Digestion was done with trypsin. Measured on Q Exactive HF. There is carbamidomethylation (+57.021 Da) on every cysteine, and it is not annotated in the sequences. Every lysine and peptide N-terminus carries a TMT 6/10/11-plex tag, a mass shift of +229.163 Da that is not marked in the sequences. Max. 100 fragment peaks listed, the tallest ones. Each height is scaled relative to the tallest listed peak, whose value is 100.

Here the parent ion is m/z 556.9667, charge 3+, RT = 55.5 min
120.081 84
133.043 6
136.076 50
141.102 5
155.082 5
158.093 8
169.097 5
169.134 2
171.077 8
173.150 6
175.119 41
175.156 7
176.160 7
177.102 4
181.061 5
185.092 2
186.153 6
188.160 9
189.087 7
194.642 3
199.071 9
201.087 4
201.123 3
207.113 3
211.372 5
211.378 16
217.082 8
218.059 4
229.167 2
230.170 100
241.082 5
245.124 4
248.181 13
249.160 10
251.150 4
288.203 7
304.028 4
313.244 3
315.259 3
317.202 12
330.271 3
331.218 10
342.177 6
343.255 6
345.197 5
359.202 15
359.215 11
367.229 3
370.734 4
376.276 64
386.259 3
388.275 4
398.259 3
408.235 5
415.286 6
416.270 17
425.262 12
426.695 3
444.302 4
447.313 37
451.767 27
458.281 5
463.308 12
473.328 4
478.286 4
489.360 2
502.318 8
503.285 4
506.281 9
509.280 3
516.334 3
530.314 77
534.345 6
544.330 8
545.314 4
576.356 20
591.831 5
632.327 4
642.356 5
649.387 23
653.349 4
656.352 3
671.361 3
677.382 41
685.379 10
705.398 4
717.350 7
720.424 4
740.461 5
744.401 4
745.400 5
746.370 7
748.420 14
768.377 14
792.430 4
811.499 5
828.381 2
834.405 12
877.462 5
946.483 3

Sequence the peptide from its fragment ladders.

At charge 3+, a precursor m/z of 556.9667 gives a neutral mass of 1667.878 Da.

y series (read from the C-terminus; start 19.018, water plus a proton):
y1 376.276: +357.258 = K(+229.16)
y2 447.313: +71.037 = A
y3 576.356: +129.043 = E
y4 705.398: +129.042 = E
y5 792.430: +87.032 = S
From the final y ion to the full peptide (MH+): 876.46 = a gap that this step does not resolve

b ladder as read from the N-terminus, with a proton (1.007) as the base:
b1 317.202: +316.195 = S with the terminal +229.16
b2 416.270: +99.068 = V
b3 530.314: +114.044 = N
b4 677.382: +147.068 = F
b5 748.420: +71.038 = A
b6 877.462: +129.042 = E

So the match is SVNFAESEEAK, and its mass works out to 1667.877 Da.

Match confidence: 0.99
Annotated peaks: 230.170 = tag ion; 120.081 = immonium F; 530.314 = b3; 376.276 = y1; 677.382 = b4; 447.313 = y2; 649.387 = a4; 576.356 = y3; 416.270 = b2; 748.420 = b5; 317.202 = b1; 502.318 = a3; 877.462 = b6; 720.424 = a5; 388.275 = a2; 705.398 = y4; 792.430 = y5; 946.483 = b7-H2O; 398.259 = b2-H2O